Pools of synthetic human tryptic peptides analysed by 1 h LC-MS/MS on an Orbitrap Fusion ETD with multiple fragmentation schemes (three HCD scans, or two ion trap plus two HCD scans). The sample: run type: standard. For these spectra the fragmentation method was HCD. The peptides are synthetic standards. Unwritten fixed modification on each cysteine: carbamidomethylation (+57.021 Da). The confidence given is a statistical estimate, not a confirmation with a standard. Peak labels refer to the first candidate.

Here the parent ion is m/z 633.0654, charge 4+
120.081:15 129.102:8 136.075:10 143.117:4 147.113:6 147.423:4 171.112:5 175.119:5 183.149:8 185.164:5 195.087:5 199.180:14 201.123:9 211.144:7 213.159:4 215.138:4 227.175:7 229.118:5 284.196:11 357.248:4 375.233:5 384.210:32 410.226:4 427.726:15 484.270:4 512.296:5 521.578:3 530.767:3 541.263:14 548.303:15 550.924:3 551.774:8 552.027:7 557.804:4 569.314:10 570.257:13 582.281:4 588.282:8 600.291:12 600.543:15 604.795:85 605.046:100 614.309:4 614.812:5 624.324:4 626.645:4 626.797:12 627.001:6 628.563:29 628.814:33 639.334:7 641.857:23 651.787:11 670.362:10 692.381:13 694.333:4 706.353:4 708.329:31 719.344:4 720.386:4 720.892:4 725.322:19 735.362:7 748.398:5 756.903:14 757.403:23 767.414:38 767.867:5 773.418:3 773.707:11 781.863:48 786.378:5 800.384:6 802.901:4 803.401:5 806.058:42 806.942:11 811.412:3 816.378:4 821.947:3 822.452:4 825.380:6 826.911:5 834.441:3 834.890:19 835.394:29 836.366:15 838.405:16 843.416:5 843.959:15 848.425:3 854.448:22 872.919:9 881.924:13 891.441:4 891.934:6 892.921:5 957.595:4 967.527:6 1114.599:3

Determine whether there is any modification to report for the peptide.
No reportable modification.

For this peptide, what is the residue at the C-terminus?
Arginine [R].

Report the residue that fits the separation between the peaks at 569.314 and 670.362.
Gap: 101.048 | Match: threonine (T) | Residue mass: 101.048

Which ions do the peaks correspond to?
175.12 [y1 +R]; 375.23 [y3 +SL]; 512.30 [y4 +H]; 569.31 [y5 +G]; 670.36 [y6 +T]; 767.41 [y7 +P]; 384.21 [y7++]; 854.45 [y8 +S]; 427.73 [y8++]; 967.53 [y9 +I]; 484.27 [y9++]; 1114.60 [y10 +F]; 557.80 [y10++]; 639.33 [y11++ +Y]; 735.36 [y18+++]; 551.77 [y18++++]; 773.71 [y19+++ +D]; 806.06 [y20+++ +P]; 604.80 [y20++++]; 211.14 [b2 +IP]; 410.23 [b7++]; 570.26 [b9++ +CC]; 626.80 [b10++ +L]; 708.33 [b11++ +Y]; 781.86 [b12++ +F]; 521.58 [b12+++]; 838.41 [b13++ +I]; 881.92 [b14++ +S]; 588.28 [b14+++]; 872.92 [b14-H2O++]; 183.15 [a2]; 628.56 [p-H2O++++]; 628.81 [p-NH3++++]; 195.09 [GH internal]; 201.12 [IS internal]; 120.08 [immonium F]; 136.08 [immonium Y]; 552.03 [y18++++ iso1]; 605.05 [y20++++ iso1]

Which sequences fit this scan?
1. IPDTRVHCCLYFISPTGHSLR - very high